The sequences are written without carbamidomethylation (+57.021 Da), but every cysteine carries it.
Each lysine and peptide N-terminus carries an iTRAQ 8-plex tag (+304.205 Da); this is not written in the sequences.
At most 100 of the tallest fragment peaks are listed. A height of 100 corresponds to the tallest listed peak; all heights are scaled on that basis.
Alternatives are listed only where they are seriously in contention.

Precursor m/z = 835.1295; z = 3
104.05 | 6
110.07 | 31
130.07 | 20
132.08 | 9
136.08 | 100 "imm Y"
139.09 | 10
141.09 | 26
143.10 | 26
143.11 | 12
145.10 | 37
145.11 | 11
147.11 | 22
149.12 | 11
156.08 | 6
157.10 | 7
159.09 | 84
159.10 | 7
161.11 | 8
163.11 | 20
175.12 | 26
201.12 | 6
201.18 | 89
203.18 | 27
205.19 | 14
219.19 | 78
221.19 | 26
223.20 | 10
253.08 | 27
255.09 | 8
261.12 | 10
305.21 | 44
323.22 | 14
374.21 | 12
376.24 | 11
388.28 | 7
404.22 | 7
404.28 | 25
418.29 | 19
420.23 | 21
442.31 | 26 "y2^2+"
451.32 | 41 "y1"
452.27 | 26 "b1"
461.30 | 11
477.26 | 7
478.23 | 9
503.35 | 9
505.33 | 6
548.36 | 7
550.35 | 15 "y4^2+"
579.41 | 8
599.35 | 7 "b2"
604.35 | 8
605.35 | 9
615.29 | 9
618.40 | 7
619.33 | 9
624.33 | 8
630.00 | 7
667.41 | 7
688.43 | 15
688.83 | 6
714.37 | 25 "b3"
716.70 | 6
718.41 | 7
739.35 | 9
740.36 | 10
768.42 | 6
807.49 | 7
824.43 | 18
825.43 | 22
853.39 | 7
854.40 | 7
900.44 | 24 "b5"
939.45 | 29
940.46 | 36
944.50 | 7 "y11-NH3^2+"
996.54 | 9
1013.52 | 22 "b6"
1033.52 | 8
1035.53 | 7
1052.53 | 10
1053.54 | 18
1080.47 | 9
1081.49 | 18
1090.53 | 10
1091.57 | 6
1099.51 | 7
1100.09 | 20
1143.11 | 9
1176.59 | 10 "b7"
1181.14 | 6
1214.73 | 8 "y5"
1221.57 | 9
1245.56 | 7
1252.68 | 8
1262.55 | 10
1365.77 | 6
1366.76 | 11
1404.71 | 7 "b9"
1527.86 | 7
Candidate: FFDGELYIDTDKK
Confidence: firm, 99%
Molecular formula: C95[13C]21H179N24[15N]3O33
Calculated mass: 2502.3774 Da
Error: -4.3 ppm
Backbone bonds with an ion: 10 of 12
Measured neutral mass: 2502.367 Da

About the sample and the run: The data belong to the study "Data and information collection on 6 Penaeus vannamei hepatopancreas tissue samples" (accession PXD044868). Organism(s): Penaeus vannamei. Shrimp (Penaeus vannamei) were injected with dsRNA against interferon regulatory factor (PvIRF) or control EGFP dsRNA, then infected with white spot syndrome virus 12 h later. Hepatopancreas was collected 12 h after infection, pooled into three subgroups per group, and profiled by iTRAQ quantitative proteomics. Experimental condition: material: hepatopancreas; treatment: white spot syndrome virus infection; time: 12 h post infection. Protein digestion was performed with trypsin. Instrument of acquisition: Q Exactive HF.